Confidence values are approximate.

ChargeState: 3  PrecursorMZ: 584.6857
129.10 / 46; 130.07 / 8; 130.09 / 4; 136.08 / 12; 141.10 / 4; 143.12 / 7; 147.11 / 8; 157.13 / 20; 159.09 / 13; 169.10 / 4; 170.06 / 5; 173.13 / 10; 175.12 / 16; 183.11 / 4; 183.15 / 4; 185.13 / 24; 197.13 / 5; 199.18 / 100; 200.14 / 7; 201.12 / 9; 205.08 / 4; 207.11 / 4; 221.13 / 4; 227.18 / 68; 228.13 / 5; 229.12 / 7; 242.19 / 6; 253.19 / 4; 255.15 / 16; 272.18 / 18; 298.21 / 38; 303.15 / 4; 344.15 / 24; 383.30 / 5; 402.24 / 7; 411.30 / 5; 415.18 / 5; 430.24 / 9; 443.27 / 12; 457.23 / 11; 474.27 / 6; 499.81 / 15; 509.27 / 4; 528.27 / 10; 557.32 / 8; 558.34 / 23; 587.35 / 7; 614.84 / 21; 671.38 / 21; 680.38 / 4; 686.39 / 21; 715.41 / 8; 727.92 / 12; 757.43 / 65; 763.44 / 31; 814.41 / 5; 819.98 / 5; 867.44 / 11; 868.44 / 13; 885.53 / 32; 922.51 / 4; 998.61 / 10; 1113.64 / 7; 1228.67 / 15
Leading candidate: LLALIDDLKAQGVNIR
ID confidence: very high, 99%
PTMs: none; Formula: C78H138N22O23; Matched intensity: 70%; Backbone bonds with an ion: 13 of 15; Protein: Diaminopimelate decarboxylase (lysA, B6EP84); Residues: 218-233; Organism: Aliivibrio salmonicida; Measured neutral mass: 1751.035 Da; Order taken from the database: G12-V13, N14-I15
Fragment ions: 157.13 (LA-CO internal), 175.12 (y1), 185.13 (LA internal), 199.18 (a2), 200.14 (KA internal), 201.12 (ID-CO internal), 227.18 (b2), 228.13 (NI internal), 229.12 (ID internal), 242.19 (LK internal), 298.21 (b3), 344.15 (IDD internal), 383.30 (a4), 402.24 (y3), 411.30 (b4), 443.27 (y8++), 457.23 (LIDD internal), 499.81 (y9++), 557.32 (y10++), 558.34 (y5), 614.84 (y11++), 671.38 (y12++), 686.39 (y6), 727.92 (y13++), 757.43 (y7), 763.44 (y14++), 819.98 (y15++), 885.53 (y8), 998.61 (y9), 1113.64 (y10), 1228.67 (y11)

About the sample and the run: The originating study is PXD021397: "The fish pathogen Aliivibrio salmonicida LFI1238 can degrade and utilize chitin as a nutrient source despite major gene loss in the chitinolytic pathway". The sample was obtained from Aliivibrio salmonicida LFI1238. Conditions of this sample: strain: LFI1238; medium: minimal medium with 1% beta-chitin as sole carbon source; time: mid-exponential phase. Proteins were digested with trypsin. MS instrument: Q Exactive | fragmentation: HCD.